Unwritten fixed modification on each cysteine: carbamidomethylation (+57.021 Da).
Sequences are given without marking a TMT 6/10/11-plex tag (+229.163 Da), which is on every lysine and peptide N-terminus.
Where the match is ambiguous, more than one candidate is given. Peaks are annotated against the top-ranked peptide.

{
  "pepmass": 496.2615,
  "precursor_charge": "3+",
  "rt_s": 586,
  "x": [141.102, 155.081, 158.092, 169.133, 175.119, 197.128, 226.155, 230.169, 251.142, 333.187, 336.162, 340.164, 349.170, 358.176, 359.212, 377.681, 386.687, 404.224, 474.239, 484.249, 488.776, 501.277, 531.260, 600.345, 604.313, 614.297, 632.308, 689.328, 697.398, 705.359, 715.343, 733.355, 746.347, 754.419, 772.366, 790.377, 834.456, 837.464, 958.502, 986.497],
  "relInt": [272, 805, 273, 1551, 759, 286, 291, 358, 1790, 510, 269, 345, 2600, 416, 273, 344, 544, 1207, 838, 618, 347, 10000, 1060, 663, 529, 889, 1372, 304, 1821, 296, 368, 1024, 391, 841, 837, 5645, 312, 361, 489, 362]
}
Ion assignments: 175.12 y1 +R, 333.19 y3 +GT, 404.22 y4 +A, 501.28 y5 +P, 251.14 y5++, 600.35 y6 +V, 697.40 y7 +P, 754.42 y8 +G, 359.21 b1 +E, 474.24 b2 +D, 531.26 b3 +G, 632.31 b4 +T, 733.36 b5 +T, 790.38 b6 +G, 986.50 b8 +PV, 158.09 y1-NH3, 484.25 y5-NH3, 614.30 b4-H2O, 715.34 b5-H2O, 772.37 b6-H2O, 604.31 a4, 705.36 a5, 958.50 a8, 155.08 int. GP, 169.13 int. PV-CO, 197.13 int. PV, 230.17 whole tag
Leading candidate: EDGTTGPVPAGTR - 99%
Modified residues: only the fixed ones | Calculated monoisotopic mass: 1485.7626 Da | Precursor mass error: +0.0 ppm | Explained intensity: 84% | Organism: Chaetomium thermophilum | Neutral mass: 1485.763 Da | Order not fixed by the main ion series: G11-T12

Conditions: The sample originates from Thermochaetoides thermophila. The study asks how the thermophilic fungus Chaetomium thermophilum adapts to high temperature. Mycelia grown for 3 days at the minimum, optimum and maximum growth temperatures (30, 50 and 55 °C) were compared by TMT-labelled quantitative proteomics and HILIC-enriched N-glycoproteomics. Conditions of this sample: strain: CGMCC 3.17990; material: mycelium; medium: CCM medium; time: 3 days growth; temperature: 30, 50 and 55 °C mixed in one TMT set; fraction: 2. Enzymatic digestion was performed using trypsin. Data were collected with HCD fragmentation on Q Exactive Plus.